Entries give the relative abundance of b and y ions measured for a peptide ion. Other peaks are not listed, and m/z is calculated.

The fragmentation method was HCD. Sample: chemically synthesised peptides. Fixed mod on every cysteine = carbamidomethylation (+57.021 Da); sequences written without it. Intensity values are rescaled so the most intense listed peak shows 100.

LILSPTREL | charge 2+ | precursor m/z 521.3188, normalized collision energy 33
132.102 2 y1
227.175 32 b2
261.145 2 y2
308.177 14 y5++
340.259 3 b3
427.292 1 b4
518.293 2 y4
615.346 36 y5
702.378 52 y6
815.462 100 y7
928.546 5 y8

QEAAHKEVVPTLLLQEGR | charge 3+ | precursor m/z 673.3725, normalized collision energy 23
232.140 7 y2
258.108 4 b2
361.183 7 y3
447.227 7 b8++
489.242 21 y4
496.762 46 b9++
513.801 100 y9++
545.288 7 b10++
563.335 7 y10++
595.812 4 b11++
602.326 32 y5
652.354 18 b12++
708.896 18 b13++
715.410 29 y6
765.438 11 b14++
828.494 14 y7
881.005 11 y16++
893.448 7 b8
929.541 11 y8
992.516 39 b9
1026.594 64 y9

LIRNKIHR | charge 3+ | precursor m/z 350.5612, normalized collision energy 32
156.593 15 y2++
175.119 88 y1
312.178 100 y2
383.277 13 b3
412.254 33 y6++
425.262 35 y3
438.282 5 b7++
468.796 96 y7++
497.319 11 b4
553.357 11 y4
625.414 44 b5
667.400 22 y5

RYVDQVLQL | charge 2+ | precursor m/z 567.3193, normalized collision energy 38
132.102 11 y1
260.160 9 y2
267.637 1 b4++
320.172 3 b2
331.666 3 b5++
419.240 7 b3
534.267 68 b4
662.326 100 b5
761.394 76 b6
874.478 28 b7
1002.537 5 b8

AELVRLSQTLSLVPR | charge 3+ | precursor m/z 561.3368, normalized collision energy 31
175.119 5 y1
201.087 31 b2
272.172 13 y2
314.171 6 b3
371.240 16 y3
449.261 3 b8++
484.324 21 y4
499.785 4 b9++
569.341 5 b5
571.356 100 y5
635.385 5 y11++
682.425 3 b6
684.440 21 y6
684.920 16 y12++
741.462 55 y13++
769.457 6 b7
785.488 12 y7
805.983 3 y14++
897.515 11 b8
913.547 1 y8
998.563 17 b9
1000.579 3 y9
1111.647 1 b10

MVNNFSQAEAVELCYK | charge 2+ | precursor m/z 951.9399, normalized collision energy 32
147.113 13 y1
231.116 40 b2
310.176 26 y2
345.159 32 b3
459.202 20 b4
470.207 86 y3
583.291 72 y4
606.270 24 b5
712.333 76 y5
811.402 30 y6
882.439 46 y7
1011.482 47 y8
1082.519 67 y9
1210.577 29 y10
1297.609 100 y11
1444.678 25 y12
1558.721 10 y13
1672.764 12 y14

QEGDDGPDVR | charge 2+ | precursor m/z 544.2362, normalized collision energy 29
175.119 34 y1
258.108 18 b2
274.187 100 y2
315.130 2 b3
389.214 8 y3
430.157 2 b4
486.267 30 y4
543.289 94 y5
658.315 45 y6
773.342 11 y7
830.364 58 y8
959.406 8 y9

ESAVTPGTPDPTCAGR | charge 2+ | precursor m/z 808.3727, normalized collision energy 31
175.119 1 y1
217.082 5 b2
232.140 3 y2
288.119 36 b3
303.178 3 y3
387.187 15 b4
437.198 8 y8++
463.208 2 y4
487.722 3 y9++
488.235 13 b5
564.759 30 y11++
615.283 16 y12++
642.309 1 b7
661.309 78 y6
743.357 2 b8
776.336 2 y7
873.388 36 y8
974.436 4 y9
1031.458 8 y10
1128.510 100 y11
1229.558 24 y12
1328.626 2 y13

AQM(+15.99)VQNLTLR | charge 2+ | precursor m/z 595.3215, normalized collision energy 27
175.119 14 y1
200.103 68 b2
288.203 11 y2
347.138 49 b3
389.251 34 y3
422.256 2 y7++
446.207 18 b4
495.774 33 y8++
502.335 12 y4
559.803 11 y9++
574.265 5 b5
616.378 38 y5
688.308 3 b6
744.436 81 y6
801.392 6 b7
843.505 77 y7
902.440 3 b8
990.540 100 y8

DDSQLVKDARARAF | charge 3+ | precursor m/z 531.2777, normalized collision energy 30
231.061 12 b2
318.093 2 b3
346.204 100 y6++
403.717 3 y7++
446.152 4 b4
467.764 9 y8++
517.299 25 y9++
559.236 3 b5
573.841 37 y10++
637.870 16 y11++
658.304 2 b6
681.386 23 y12++
738.900 2 y13++
786.399 2 b7
901.426 15 b8

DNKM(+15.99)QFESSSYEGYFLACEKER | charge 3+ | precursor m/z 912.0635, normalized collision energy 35
175.119 64 y1
230.077 7 b2
304.162 9 y2
358.172 13 b3
361.169 7 y5++
396.687 11 y6++
432.257 17 y3
453.229 9 y7++
498.708 4 b8++
505.208 6 b4
526.763 13 y8++
561.299 12 y4
608.295 4 y9++
633.266 7 b5
636.806 9 y10++
701.327 6 y11++
721.330 44 y5
780.334 4 b6
782.859 4 y12++
792.367 100 y6
826.375 5 y13++
905.451 61 y7
909.377 6 b7
913.407 9 y15++
996.409 4 b8
1051.462 4 y17++
1052.519 53 y8
1215.583 11 y9
1272.604 32 y10
1401.647 13 y11